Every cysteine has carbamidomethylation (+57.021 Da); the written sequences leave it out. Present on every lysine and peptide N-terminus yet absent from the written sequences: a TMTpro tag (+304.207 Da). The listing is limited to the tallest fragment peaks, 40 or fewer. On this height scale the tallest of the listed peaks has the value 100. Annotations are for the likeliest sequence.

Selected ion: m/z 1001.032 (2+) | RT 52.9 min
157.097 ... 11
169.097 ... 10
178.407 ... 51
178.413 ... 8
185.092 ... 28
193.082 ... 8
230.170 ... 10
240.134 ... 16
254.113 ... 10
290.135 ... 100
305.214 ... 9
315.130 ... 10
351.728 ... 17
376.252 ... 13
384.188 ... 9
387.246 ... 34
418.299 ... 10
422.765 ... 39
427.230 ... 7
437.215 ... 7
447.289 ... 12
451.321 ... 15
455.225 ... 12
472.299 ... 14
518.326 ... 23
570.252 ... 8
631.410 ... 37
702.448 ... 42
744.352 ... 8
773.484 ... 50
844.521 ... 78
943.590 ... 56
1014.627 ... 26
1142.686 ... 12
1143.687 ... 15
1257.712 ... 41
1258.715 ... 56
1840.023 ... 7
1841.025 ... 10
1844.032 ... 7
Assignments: internal-PS-28 = 157.097, internal-PA = 169.097, internal-PS = 185.092, y2 = 193.082, internal-PAA = 240.134, y3 = 290.135, cleaved tag = 305.214, internal-AQD = 315.130, b1 = 376.252, internal-PAASG = 384.188, b2 = 447.289, internal-PAASGA = 455.225, b3 = 518.326, b4 = 631.410, b5 = 702.448, y9 = 744.352, b6 = 773.484, b7 = 844.521, b8 = 943.590, b9 = 1014.627, b10 = 1142.686, b10 13C = 1143.687, b11 = 1257.712, b11 13C = 1258.715
What it could be:
1. AAALAAAVAQDPAASGAPSS, probability 99%
Calculated monoisotopic mass: 2000.0499 Da; Intensity explained: 73%; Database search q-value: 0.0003; Source protein: Large ribosomal subunit protein mL64 (GADD45GIP1, Q8TAE8); Protein positions: 203-222; Precursor neutral mass: 2000.049 Da

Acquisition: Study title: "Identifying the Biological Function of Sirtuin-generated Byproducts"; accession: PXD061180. This one is from Homo sapiens. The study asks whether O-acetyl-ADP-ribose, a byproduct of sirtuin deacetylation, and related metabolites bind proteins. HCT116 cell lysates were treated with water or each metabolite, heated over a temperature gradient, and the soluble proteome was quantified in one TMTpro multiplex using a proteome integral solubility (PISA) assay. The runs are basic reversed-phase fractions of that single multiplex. Proteolytic enzyme: trypsin. Instrument: Orbitrap Fusion Lumos, HCD.